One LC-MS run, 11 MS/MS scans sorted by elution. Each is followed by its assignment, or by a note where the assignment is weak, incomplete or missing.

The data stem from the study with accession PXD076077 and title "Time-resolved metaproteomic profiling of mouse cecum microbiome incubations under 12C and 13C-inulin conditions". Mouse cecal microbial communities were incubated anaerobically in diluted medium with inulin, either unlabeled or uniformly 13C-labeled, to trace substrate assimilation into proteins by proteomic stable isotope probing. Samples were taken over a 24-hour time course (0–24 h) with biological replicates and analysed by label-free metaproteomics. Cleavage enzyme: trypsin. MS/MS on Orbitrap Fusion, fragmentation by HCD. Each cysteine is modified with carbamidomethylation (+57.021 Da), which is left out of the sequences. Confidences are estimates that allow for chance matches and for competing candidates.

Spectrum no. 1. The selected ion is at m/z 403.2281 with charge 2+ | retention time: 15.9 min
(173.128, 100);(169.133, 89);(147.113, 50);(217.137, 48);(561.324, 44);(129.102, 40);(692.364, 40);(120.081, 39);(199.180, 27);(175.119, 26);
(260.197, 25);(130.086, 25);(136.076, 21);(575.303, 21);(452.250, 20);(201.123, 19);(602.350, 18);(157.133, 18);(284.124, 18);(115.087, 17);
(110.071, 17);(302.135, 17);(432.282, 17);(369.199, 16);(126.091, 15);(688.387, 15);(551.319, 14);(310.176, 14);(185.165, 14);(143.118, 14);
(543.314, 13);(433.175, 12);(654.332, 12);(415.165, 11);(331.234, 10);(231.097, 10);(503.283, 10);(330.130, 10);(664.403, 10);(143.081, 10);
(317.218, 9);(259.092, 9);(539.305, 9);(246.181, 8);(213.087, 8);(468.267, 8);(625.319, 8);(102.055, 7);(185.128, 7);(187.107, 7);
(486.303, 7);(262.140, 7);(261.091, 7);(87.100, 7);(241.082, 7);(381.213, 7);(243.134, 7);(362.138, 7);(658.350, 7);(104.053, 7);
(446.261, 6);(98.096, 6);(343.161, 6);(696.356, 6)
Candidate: LMETAIK, probability 0.98
Formula: C35H64N8O11S
Error: +0.2 ppm
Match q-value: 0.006
Stretches of unproven order: none
Explained peaks: immonium E = 102.055 | immonium M = 104.053 | y1-H2O = 129.102 | y1-NH3 = 130.086 | y1 = 147.113 | a2 = 217.137 | y2 = 260.197 | int(ETA-H2O) = 284.124 | int(ETA) = 302.135 | y3 = 331.234 | int(MET) = 362.138 | y4 = 432.282 | int(META) = 433.175 | y5-H2O = 543.314 | y5 = 561.324 | y6 = 692.364

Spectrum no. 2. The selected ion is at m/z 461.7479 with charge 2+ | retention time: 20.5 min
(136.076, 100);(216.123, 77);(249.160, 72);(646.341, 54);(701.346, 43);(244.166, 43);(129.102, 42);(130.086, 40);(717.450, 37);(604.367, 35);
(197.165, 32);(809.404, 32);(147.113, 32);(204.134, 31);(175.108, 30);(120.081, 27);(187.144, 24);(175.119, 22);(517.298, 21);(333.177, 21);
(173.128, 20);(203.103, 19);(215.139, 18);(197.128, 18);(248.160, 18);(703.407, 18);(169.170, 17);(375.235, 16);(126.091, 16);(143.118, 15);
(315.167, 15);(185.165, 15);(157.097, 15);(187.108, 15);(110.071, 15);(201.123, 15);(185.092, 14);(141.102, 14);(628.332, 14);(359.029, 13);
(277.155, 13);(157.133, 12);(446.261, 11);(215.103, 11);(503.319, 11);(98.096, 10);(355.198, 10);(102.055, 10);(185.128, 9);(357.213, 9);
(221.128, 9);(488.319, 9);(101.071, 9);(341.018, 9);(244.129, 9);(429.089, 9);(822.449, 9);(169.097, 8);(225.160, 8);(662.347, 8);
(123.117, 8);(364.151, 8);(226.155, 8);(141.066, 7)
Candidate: LYEALEGK, probability 0.98
Formula: C42H67N9O14
Error: +0.5 ppm
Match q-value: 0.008
Stretches of unproven order: none
Explained peaks: immonium E = 102.055 | y1-H2O = 129.102 | y1-NH3 = 130.086 | immonium Y = 136.076 | y1 = 147.113 | y2-NH3 = 187.108 | y2 = 204.134 | a2 = 249.160 | b2 = 277.155 | y3-H2O = 315.167 | y3 = 333.177 | int(YEA) = 364.151 | y4 = 446.261 | y5 = 517.298 | y6-H2O = 628.332 | y6 = 646.341 | b6-H2O = 701.346 | y7 = 809.404

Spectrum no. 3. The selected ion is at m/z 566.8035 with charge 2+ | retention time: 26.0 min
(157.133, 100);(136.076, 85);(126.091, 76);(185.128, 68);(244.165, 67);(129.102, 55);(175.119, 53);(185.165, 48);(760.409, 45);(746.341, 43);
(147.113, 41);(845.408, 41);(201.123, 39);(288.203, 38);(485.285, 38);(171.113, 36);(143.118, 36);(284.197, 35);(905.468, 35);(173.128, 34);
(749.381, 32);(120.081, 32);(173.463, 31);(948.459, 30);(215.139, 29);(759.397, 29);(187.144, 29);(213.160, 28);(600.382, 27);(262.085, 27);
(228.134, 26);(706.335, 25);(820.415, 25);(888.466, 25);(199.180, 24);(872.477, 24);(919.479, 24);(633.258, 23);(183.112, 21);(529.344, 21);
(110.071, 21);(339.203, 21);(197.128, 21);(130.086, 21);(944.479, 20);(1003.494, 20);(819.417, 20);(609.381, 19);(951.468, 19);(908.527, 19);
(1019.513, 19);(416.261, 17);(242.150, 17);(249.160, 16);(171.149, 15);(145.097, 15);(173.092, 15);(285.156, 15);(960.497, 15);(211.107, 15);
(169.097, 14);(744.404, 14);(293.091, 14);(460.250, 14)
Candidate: INGVDYQVPK, probability 0.90
Formula: C51H81N13O16
Error: +0.0 ppm
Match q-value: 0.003
Stretches of unproven order: D5-V8
Explained peaks: y1-H2O = 129.102 | y1-NH3 = 130.086 | immonium Y = 136.076 | y1 = 147.113 | b2-NH3 = 211.107 | b2 = 228.134 | y2 = 244.165 | b3 = 285.156 | y6 = 749.381 | y8 = 905.468 | y9 = 1019.513

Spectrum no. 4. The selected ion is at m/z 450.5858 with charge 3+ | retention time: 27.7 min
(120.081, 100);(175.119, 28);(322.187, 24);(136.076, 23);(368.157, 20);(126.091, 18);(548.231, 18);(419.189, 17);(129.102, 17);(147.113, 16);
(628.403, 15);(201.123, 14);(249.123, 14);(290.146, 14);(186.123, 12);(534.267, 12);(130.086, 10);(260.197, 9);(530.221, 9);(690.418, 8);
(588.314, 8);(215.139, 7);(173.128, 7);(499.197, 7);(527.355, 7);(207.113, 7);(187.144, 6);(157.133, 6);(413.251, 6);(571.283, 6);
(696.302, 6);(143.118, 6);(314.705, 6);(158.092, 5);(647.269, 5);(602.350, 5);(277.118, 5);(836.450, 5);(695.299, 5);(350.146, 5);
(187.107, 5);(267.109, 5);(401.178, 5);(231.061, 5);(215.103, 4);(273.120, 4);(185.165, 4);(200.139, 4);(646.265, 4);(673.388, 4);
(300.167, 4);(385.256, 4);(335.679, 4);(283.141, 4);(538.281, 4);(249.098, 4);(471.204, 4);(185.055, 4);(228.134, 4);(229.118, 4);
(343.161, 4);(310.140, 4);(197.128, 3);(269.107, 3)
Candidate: KGNITSFNEVIK, probability 0.95
Formula: C60H100N16O19
Error: +0.4 ppm
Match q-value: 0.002
Stretches of unproven order: K1-G2, S6-F7, N8-V10
Explained peaks: immonium F = 120.081 | y1-H2O = 129.102 | y1-NH3 = 130.086 | y1 = 147.113 | b2 = 186.123 | y2 = 260.197 | b3-NH3 = 283.141 | b3 = 300.167 | int(NEV) = 343.161 | a4 = 385.256 | b4 = 413.251 | y5 = 602.350 | y7 = 836.450

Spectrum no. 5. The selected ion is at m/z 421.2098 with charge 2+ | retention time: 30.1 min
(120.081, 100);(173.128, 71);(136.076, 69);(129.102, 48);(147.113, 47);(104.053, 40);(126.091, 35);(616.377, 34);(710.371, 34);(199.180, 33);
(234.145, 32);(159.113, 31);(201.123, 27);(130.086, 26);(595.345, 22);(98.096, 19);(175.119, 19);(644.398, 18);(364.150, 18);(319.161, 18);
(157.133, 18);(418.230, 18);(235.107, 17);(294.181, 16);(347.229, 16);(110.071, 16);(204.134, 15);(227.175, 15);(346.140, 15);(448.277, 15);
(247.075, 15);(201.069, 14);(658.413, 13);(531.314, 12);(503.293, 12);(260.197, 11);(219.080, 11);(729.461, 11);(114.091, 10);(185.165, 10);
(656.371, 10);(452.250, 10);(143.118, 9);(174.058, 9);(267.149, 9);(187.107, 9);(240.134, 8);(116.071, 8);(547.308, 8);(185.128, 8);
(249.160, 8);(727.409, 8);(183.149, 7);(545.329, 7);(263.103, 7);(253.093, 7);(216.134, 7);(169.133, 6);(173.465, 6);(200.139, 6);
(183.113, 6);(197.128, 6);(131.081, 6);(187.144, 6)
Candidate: MDFTLSK, probability 0.95
Formula: C37H60N8O12S
Error: -0.1 ppm
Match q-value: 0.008
Stretches of unproven order: none
Explained peaks: immonium M = 104.053 | immonium F = 120.081 | y1-H2O = 129.102 | y1-NH3 = 130.086 | y1 = 147.113 | y2-H2O = 216.134 | a2 = 219.080 | y2 = 234.145 | b2 = 247.075 | int(DFT-H2O) = 346.140 | y3 = 347.229 | int(DFT) = 364.150 | y4 = 448.277 | y5 = 595.345 | y6 = 710.371

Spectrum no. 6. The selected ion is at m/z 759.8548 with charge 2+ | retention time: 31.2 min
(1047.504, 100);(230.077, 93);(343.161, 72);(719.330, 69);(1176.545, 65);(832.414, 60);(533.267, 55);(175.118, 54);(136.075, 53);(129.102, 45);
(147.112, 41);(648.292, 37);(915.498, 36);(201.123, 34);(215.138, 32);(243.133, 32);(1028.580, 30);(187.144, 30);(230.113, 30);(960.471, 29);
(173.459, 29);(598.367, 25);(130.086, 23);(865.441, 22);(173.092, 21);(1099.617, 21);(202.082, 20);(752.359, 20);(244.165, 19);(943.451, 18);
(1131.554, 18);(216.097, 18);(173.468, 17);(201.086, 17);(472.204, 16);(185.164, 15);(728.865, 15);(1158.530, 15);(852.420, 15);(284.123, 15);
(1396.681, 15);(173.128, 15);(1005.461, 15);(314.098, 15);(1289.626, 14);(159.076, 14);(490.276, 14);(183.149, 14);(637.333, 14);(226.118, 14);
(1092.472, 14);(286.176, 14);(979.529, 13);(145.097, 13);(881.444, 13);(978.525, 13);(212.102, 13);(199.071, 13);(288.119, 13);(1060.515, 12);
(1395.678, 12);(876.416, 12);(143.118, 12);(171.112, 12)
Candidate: unassigned

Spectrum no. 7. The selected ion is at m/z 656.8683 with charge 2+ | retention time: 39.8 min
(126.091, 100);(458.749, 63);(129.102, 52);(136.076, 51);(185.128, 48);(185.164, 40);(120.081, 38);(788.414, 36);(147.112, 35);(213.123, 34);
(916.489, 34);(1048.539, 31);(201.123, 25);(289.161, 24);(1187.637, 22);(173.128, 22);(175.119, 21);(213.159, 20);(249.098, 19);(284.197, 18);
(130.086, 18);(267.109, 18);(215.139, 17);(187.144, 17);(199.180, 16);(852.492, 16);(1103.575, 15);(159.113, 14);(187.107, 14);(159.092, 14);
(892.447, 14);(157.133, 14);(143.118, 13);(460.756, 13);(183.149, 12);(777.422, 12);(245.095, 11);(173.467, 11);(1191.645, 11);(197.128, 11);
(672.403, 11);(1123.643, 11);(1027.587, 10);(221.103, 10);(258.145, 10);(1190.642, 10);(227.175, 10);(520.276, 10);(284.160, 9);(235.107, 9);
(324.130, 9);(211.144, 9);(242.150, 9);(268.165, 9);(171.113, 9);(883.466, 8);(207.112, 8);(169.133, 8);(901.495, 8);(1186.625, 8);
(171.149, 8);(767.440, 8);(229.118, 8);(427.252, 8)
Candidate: no confident match

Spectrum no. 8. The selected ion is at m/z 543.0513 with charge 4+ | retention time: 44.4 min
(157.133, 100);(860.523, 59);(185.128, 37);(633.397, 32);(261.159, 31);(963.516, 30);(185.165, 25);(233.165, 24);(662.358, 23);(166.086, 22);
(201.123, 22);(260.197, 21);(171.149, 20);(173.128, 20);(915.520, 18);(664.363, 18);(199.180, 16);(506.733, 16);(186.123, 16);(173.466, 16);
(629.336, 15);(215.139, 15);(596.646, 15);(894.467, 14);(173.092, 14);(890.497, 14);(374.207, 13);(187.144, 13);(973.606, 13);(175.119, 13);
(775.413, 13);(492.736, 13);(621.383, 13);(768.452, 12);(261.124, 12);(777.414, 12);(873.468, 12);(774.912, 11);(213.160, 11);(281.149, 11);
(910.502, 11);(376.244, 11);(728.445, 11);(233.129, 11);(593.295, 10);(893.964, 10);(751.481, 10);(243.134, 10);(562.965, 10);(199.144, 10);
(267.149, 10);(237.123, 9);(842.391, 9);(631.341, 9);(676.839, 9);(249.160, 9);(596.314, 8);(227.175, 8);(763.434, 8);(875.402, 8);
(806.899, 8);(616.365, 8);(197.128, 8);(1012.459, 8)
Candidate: ALVVTHGHEDHIGGIPYLLK, probability 0.90
Formula: C100H157N27O27
Error: +0.9 ppm
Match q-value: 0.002
Stretches of unproven order: A1-L2, T5-H6, G7-H11, G13-I15, P16-Y17, L19-K20
Explained peaks: a2 = 157.133 | b2 = 185.128 | y3 2+ = 187.144 | y2 = 260.197 | int(IPY) = 374.207 | y16 3+ = 596.314 | y16 3+ iso1 = 596.646 | y5-NH3 = 616.365 | y17 3+ = 629.336 | y5 = 633.397 | y18 3+ = 662.358 | y14 2+ = 774.912 | y14 2+ iso1 = 775.413 | y8 = 860.523 | y16 2+ = 893.964 | y16 2+ iso1 = 894.467 | y9 = 973.606

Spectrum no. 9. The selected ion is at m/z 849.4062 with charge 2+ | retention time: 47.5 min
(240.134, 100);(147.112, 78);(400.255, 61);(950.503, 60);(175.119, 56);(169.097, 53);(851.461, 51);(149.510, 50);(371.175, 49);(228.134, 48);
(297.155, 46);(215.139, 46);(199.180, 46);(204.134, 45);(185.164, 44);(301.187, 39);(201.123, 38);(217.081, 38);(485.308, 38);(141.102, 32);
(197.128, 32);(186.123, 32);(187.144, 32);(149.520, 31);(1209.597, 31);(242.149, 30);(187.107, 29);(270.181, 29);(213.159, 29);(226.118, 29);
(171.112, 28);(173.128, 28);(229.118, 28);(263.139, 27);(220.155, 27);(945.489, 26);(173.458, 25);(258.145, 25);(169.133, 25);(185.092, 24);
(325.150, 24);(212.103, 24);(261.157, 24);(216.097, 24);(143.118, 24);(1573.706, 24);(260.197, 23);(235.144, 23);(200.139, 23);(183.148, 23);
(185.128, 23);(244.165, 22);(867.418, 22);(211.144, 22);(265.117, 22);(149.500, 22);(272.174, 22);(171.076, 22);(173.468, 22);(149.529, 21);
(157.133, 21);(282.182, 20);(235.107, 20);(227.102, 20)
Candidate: no peptide assigned

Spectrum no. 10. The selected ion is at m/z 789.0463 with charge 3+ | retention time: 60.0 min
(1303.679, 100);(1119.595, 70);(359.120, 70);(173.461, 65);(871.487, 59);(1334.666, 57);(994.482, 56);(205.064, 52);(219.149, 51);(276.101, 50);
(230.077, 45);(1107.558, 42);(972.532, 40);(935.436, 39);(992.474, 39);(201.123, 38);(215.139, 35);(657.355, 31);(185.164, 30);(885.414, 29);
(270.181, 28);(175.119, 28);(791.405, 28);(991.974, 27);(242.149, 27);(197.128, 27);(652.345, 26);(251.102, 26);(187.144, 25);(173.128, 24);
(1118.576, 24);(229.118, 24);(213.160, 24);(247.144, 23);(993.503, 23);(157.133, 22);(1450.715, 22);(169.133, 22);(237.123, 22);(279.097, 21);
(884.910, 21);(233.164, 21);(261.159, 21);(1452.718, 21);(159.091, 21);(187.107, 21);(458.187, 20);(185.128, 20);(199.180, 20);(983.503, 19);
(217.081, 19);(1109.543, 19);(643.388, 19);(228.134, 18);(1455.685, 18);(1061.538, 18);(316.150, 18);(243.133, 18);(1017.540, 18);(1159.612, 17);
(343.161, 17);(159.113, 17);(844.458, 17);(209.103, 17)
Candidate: unknown

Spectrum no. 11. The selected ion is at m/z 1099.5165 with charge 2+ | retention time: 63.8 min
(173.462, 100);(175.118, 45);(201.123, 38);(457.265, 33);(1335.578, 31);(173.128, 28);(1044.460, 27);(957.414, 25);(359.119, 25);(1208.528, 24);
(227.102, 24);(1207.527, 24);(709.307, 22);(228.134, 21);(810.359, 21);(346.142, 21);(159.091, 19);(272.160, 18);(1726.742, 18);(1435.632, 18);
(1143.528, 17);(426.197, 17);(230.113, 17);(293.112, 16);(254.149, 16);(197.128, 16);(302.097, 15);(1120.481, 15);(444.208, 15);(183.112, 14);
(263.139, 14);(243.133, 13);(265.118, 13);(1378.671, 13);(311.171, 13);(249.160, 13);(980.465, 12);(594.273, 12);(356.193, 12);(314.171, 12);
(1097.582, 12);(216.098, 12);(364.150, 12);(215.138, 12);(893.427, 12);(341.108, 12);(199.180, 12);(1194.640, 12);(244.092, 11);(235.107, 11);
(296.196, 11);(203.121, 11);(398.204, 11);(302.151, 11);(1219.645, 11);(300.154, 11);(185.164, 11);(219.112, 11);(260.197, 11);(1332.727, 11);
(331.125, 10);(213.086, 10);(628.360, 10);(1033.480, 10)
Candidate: no peptide assigned